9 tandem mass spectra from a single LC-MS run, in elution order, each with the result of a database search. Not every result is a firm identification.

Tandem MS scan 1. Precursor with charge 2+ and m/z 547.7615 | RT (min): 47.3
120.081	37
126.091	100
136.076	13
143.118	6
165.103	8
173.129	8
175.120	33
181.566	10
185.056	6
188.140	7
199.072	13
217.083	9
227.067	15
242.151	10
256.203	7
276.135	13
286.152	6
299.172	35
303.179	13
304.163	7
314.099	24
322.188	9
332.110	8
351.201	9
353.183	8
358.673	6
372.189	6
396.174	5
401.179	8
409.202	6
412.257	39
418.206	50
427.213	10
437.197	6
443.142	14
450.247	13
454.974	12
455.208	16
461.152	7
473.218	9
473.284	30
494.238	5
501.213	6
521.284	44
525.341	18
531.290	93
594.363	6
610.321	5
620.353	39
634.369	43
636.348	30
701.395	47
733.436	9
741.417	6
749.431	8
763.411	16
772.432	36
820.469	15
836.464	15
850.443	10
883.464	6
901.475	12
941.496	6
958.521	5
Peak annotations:
y1 +R	175.120
y2 +F	322.188
y3 +Q	450.247
y4 +A	521.284
y5 +I	634.369
y6 +E	763.411
y7 +S	850.443
b3 +(+42.01)-SDS	332.110
b4 +E	461.152
b2-H2O	227.067
b3-H2O	314.099
b4-H2O	443.142
a2	217.083
immonium F	120.081
Interpretation: (+42.01)-SDSEIAQFR
Conf.: very likely

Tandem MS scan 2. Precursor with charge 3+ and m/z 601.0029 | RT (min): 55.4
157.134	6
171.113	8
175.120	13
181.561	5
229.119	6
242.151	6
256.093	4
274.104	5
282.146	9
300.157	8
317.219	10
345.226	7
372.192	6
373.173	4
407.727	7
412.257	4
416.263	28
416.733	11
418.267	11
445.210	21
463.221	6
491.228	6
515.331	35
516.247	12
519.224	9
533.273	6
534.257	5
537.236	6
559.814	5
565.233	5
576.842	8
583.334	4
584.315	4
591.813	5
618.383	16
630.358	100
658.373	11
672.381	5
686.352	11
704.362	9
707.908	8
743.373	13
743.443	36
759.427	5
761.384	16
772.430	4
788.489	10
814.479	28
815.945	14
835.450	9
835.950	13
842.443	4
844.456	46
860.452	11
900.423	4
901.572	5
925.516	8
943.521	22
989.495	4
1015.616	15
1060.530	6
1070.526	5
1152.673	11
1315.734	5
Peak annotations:
y2 +K(+42.01)K	317.219
y3 +T	418.267
y5 +SL	618.383
y6 +K(+42.01)	788.489
y7 +L	901.572
y8 +N	1015.616
y9 +H	1152.673
y9++	576.842
y10 +Y	1315.734
y10++	658.373
y11++ +V	707.908
y12++ +E	772.430
y13++ +S	815.945
y14++ +G	844.456
b2 +IG	171.113
b8	900.423
y14-H2O++	835.450
y14-NH3++	835.950
GSE-H2O internal	256.093
GSE internal	274.104
GSEV internal	373.173
Interpretation: IGSEVYHNLK(+42.01)SLTK(+42.01)K
Conf.: toss-up
Lower-ranked matches: IGSEVYHNLK(+42.01)SLTKK(+42.01) [toss-up]
The fragments leave the site open.

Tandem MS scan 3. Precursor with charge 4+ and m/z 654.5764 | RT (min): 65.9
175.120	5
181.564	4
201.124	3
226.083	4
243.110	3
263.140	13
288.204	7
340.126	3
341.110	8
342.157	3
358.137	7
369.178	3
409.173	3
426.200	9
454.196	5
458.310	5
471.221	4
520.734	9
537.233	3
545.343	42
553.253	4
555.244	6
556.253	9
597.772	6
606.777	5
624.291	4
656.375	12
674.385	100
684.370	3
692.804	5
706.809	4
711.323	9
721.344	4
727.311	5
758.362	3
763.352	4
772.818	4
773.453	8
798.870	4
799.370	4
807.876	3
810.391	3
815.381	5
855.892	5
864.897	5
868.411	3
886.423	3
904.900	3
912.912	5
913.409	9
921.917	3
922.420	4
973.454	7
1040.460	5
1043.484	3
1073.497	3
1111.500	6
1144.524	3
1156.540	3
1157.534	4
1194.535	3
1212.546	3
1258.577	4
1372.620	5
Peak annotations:
y1 +R	175.120
y2 +L	288.204
y3 +K(+42.01)	458.310
y4 +S	545.343
y5 +E	674.385
y6 +V	773.453
b2 +QN	243.110
b3 +D	358.137
b4 +I	471.221
b14++	807.876
b15++ +N	864.897
b16++ +N	921.917
y5-H2O	656.375
b2-NH3	226.083
b3-H2O	340.126
b3-NH3	341.110
b4-NH3	454.196
b5-NH3	555.244
b12-H2O++	706.809
b13-H2O++	763.352
b14-H2O++	798.870
b14-NH3++	799.370
b15-H2O++	855.892
b16-H2O++	912.912
b16-NH3++	913.409
b16++ 13C	922.420
Interpretation: QNDITDGK(+42.01)DYHTLANNVESK(+42.01)LR
Conf.: likely

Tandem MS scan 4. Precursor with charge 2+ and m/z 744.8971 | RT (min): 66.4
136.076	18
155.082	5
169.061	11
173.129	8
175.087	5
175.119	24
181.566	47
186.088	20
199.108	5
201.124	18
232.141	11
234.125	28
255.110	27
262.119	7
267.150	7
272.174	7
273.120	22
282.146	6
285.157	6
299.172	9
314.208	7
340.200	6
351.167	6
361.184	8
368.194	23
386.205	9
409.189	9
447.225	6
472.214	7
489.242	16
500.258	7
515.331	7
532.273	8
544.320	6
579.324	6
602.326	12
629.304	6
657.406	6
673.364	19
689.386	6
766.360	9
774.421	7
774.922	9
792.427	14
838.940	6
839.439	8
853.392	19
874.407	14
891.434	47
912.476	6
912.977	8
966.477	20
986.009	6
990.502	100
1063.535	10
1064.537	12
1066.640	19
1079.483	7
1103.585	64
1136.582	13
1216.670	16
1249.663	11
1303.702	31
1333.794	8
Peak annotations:
y1 +R	175.119
y2 +G	232.141
y3 +E	361.184
y4 +Q	489.242
y5 +I	602.326
y6 +A	673.364
y7 +W(+31.99)	891.434
y8 +V	990.502
y9 +I	1103.585
y10 +L	1216.670
y11 +S	1303.702
b2 +GQ	186.088
b3 +S	273.120
b4 +L	386.205
y4-NH3	472.214
y7-NH3	874.407
b2-NH3	169.061
b3-H2O	255.110
b4-H2O	368.194
SL-CO internal	173.129
SL internal	201.124
SLI internal	314.208
Interpretation: GQSLIVW(+31.99)AIQEGR
Conf.: very likely

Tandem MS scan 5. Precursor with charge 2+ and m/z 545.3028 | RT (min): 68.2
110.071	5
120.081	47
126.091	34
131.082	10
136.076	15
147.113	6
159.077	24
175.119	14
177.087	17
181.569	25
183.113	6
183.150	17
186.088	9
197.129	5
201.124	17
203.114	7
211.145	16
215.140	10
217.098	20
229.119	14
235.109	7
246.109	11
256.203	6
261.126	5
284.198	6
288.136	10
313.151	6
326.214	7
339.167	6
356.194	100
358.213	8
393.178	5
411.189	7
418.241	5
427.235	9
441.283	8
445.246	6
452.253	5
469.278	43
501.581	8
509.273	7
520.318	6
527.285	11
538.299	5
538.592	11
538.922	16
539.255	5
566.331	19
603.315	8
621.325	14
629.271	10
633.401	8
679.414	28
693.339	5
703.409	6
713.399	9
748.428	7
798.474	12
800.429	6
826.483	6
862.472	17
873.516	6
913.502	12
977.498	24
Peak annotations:
y2 +AS	177.087
y4 +FS	411.189
y6 +PI	621.325
b2 +GQ	186.088
b3 +K(+42.01)	356.194
b4 +I	469.278
b5 +P	566.331
b6 +I	679.414
b7 +F	826.483
y2-H2O	159.077
y3-H2O	246.109
y4-H2O	393.178
y6-H2O	603.315
b3-NH3	339.167
b4-NH3	452.253
a4	441.283
IP-CO internal	183.150
IP internal	211.145
FS-H2O internal	217.098
FS internal	235.109
K(+42.01)I-CO internal	256.203
K(+42.01)I internal	284.198
PIF internal	358.213
PIFS internal	445.246
immonium F	120.081
immonium K(ac)-NH3	126.091
Interpretation: GQK(+42.01)IPIFSAS
Conf.: near certain

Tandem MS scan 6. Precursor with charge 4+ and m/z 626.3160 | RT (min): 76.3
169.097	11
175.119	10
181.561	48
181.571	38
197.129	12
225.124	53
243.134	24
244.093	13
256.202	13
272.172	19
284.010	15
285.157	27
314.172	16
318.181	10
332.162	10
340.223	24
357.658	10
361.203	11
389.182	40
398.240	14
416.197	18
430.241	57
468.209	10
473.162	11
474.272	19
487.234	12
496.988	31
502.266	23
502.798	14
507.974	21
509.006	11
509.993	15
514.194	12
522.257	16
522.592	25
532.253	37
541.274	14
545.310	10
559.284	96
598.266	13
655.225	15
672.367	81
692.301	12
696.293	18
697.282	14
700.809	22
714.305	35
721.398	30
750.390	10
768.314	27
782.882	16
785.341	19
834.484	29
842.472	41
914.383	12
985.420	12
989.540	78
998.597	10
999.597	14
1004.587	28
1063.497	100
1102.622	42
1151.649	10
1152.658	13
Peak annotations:
y1 +R	175.119
y2 +P	272.172
y4 +GT	430.241
y5 +E	559.284
y6 +I	672.367
y7 +K(+42.01)	842.472
y8 +F	989.540
y9 +I	1102.622
b6	714.305
b7 +A	785.341
b8 +E	914.383
b9 +A	985.420
b12++ +MNK(+42.01)	700.809
y5-H2O	541.274
b2-NH3	225.124
b4-NH3	468.209
b6-H2O	696.293
b6-NH3	697.282
b7-NH3	768.314
b12-NH3++	692.301
IE internal	243.134
NE internal	244.093
NK(+42.01) internal	285.157
FK(+42.01) internal	318.181
NK(+42.01)I internal	398.240
MNK(+42.01) internal	416.197
NEND internal	473.162
AMNK(+42.01) internal	487.234
NK(+42.01)IF internal	545.310
Interpretation: QINENDAEAMNK(+42.01)IFK(+42.01)IEGTPR
Conf.: very likely

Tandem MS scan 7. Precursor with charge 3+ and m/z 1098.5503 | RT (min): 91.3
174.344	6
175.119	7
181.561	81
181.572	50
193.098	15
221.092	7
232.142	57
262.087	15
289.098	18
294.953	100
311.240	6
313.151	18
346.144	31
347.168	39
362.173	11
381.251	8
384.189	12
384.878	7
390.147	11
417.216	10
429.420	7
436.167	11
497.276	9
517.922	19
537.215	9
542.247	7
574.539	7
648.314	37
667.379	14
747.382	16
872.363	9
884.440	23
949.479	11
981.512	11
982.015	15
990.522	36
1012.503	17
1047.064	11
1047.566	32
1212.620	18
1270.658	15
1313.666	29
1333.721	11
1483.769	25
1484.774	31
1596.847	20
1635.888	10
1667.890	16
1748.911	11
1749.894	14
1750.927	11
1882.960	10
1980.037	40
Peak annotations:
y1 +R	175.119
y2 +G	232.142
y13	1483.769
y14 +L	1596.847
y15 +A	1667.890
y17 +NT	1882.960
y18 +P	1980.037
y18++	990.522
y19++ +L	1047.064
b2 +GY	221.092
y16-H2O	1750.927
y18-H2O++	981.512
y18-NH3++	982.015
y24-H2O++	1333.721
a2	193.098
PNT internal	313.151
VDM internal	346.144
PNTA internal	384.189
y13 13C	1484.774
Interpretation: GYTC(+57.02)QFVDMVLPNTALK(+43.01)TSIQHVGMINGR
Conf.: long shot

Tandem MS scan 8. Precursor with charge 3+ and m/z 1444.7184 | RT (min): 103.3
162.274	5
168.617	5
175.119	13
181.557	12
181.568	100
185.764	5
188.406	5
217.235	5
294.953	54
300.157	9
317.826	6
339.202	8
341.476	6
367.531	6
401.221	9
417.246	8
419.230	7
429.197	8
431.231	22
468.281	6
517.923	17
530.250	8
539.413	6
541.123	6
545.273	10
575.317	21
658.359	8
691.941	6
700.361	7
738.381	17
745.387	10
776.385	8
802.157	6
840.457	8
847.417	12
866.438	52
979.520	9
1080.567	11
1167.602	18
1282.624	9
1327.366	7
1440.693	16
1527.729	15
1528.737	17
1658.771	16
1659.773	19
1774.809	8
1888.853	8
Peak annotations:
y1 +R	175.119
y3 +LE	417.246
y5 +SA	575.317
y6 +Y	738.381
y8 +GA	866.438
y9 +I	979.520
y10 +T	1080.567
y11 +S	1167.602
y12 +D	1282.624
y14 +GT	1440.693
y15 +S	1527.729
y16 +M	1658.771
b3 +FTK(+42.01)	419.230
b6 +EEV	776.385
b7 +A	847.417
b3-H2O	401.221
b9-H2O++	545.273
EVA internal	300.157
K(+42.01)EE internal	429.197
PYK(+42.01) internal	431.231
TK(+42.01)EE internal	530.250
PYK(+42.01)NL internal	658.359
PYK(+42.01)NLS internal	745.387
y15 13C	1528.737
y16 13C	1659.773
Interpretation: FTK(+42.01)EEVAPYK(+42.01)NLSIVGLVGSIDNDMSGTDSTIGAYSALER
Conf.: toss-up

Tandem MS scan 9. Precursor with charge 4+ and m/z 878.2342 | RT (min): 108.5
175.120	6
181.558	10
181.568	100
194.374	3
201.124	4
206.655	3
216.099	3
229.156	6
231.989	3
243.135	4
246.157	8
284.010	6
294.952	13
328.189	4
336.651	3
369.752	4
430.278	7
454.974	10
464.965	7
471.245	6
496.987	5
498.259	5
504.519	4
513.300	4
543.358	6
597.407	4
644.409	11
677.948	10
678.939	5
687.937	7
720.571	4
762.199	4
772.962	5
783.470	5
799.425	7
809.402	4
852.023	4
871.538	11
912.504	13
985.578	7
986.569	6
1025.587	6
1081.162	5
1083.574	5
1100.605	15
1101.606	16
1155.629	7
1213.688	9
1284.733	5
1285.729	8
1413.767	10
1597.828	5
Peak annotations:
y1 +R	175.120
y2 +A	246.157
y4 +AL	430.278
y5 +L	543.358
y6 +T	644.409
y8 +GK(+42.01)	871.538
y9 +N	985.578
y10 +D	1100.605
y11 +L	1213.688
y12 +A	1284.733
y13 +E	1413.767
b5	597.407
b7 +AD	783.470
b8 +E	912.504
b9 +L	1025.587
b9++	513.300
b14	1597.828
b14++	799.425
y10-NH3	1083.574
DLV internal	328.189
y10 13C	1101.606
y12 13C	1285.729
Interpretation: LLSK(+42.01)LADELESQIDLVSSIEALDNGK(+42.01)TLALAR
Conf.: likely
Lower-ranked matches: (+42.01)-LLSKLADELESQIDLVSSIEALDNGK(+42.01)TLALAR [long shot]
The fragments leave the site open.

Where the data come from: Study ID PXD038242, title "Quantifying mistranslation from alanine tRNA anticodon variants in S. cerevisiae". The sample is from Saccharomyces cerevisiae. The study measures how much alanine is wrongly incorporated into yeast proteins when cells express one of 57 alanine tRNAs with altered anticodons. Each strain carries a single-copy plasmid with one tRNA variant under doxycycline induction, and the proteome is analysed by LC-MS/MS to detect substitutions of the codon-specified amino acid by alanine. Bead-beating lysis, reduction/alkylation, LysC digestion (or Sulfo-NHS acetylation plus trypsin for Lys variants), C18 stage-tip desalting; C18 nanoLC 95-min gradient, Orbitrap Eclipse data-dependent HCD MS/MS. The sample: material: cells; medium: medium lacking leucine and uracil. Proteins were cut into peptides with trypsin. Precursors were fragmented using HCD; instrument: Orbitrap Eclipse.